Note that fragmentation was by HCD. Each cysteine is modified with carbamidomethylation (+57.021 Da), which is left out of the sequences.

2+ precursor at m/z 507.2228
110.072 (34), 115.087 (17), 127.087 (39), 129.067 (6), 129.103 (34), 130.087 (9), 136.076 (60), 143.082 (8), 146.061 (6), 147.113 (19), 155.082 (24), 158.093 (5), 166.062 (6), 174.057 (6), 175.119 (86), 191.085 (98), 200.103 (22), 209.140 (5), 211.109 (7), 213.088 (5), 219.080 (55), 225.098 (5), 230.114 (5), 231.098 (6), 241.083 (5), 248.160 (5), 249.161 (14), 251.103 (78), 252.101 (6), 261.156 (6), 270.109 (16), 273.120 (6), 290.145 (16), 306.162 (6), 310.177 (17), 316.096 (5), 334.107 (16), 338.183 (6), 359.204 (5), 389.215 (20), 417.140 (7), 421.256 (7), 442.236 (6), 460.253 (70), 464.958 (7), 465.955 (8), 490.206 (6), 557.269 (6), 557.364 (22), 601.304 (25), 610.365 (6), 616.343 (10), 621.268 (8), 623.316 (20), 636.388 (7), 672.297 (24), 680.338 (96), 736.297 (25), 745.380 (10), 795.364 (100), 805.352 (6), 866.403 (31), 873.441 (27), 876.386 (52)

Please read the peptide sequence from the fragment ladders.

From precursor m/z 507.2228 and charge 2+, the neutral mass comes to 1012.431 Da.

y series read C-terminus first; origin at water plus a proton (19.018):
y1 175.119: +156.101 = R
y2 290.145: +115.026 = D
y3 389.215: +99.070 = V
y4 460.253: +71.038 = A
y5 623.316: +163.063 = Y
y6 680.338: +57.022 = G
y7 795.364: +115.026 = D
y8 866.403: +71.039 = A
Spacing between the final y ion and MH+: 147.04 = M(+15.99)

Here is the b series, read from the N-terminus and starting from a proton (1.007):
b2 219.080: +218.073 = a gap, perhaps A + M(+15.99), or M + S
b3 334.107: +115.027 = D

Answer: the peptide is M(ox)ADGYAVDR, with calculated mass 1012.428 Da.

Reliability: high
Identified fragments: 175.119 [y1], 290.145 [y2], 389.215 [y3], 460.253 [y4], 623.316 [y5], 680.338 [y6], 795.364 [y7], 866.403 [y8], 219.080 [b2], 334.107 [b3], 158.093 [y1-NH3], 273.120 [y2-NH3], 155.082 [b2-CH4SO], 270.109 [b3-CH4SO], 316.096 [b3-H2O], 191.085 [a2], 136.076 [imm(Y)]